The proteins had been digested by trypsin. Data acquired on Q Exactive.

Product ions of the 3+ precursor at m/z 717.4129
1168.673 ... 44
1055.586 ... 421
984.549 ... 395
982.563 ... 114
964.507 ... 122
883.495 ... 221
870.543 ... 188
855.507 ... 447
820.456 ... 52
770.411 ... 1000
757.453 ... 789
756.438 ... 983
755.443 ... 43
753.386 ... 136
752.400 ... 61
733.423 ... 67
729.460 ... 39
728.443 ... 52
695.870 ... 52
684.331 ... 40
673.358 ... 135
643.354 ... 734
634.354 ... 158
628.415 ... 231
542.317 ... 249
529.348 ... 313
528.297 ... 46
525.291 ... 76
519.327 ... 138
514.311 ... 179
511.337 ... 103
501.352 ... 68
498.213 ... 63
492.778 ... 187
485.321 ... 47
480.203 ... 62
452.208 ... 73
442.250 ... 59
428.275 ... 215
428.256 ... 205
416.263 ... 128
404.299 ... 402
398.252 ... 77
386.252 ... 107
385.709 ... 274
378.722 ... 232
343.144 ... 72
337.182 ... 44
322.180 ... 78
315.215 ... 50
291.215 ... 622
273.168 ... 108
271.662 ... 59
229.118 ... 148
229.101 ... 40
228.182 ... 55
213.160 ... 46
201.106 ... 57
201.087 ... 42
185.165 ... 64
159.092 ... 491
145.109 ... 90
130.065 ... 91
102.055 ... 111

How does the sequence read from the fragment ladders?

The 3+ precursor ion, m/z 717.4129, has neutral mass 2149.217 Da.

y-ion ladder, read starting at the C-terminus, from H2O plus a proton (19.018):
y1 291.215: +272.197 = K(+144.10)
y2 428.275: +137.060 = H
y3 542.317: +114.042 = N
y4 673.358: +131.041 = M
y5 770.411: +97.053 = P
y6 883.495: +113.084 = L/I
y7 982.563: +99.068 = V
From the last y ion to the intact peptide (MH+): 1167.66 = an unresolved gap

b-ion series, N-terminus onward, starting at 1.007 (a proton):
b1 273.168: +272.161 = Q with the terminal +144.10
b2 386.252: +113.084 = L/I
b3 514.311: +128.059 = Q
b4 643.354: +129.043 = E
b5 756.438: +113.084 = L/I
b6 855.507: +99.069 = V
b7 984.549: +129.042 = E
b8 1055.586: +71.037 = A
b9 1168.673: +113.087 = L/I

The match is (itraq4)-QIQELVEAIVLPMNHK(itraq4) (calculated mass 2149.217 Da). The steps do not tell L from I, so the letters chosen there are not shown by the ladders.

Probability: 99%
Fragment assignments:
| m/z | ion |
|---|---|
| 291.215 | y1 |
| 428.275 | y2 |
| 542.317 | y3 |
| 271.662 | y3^2+ |
| 673.358 | y4 |
| 337.182 | y4^2+ |
| 770.411 | y5 |
| 385.709 | y5^2+ |
| 883.495 | y6 |
| 442.250 | y6^2+ |
| 982.563 | y7 |
| 273.168 | b1 |
| 386.252 | b2 |
| 514.311 | b3 |
| 643.354 | b4 |
| 756.438 | b5 |
| 855.507 | b6 |
| 984.549 | b7 |
| 1055.586 | b8 |
| 1168.673 | b9 |
| 525.291 | y3-17 |
| 753.386 | y5-17 |
| 728.443 | a5 |
| 185.165 | internal LV-28 |
| 201.087 | internal EA |
| 201.106 | internal PM-28 |
| 213.160 | internal LV |
| 229.101 | internal PM |
| 229.118 | internal VE |
| 343.144 | internal PMN |
| 480.203 | internal PMNH |
| 102.055 | Imm-E |
| 145.109 | tag ion |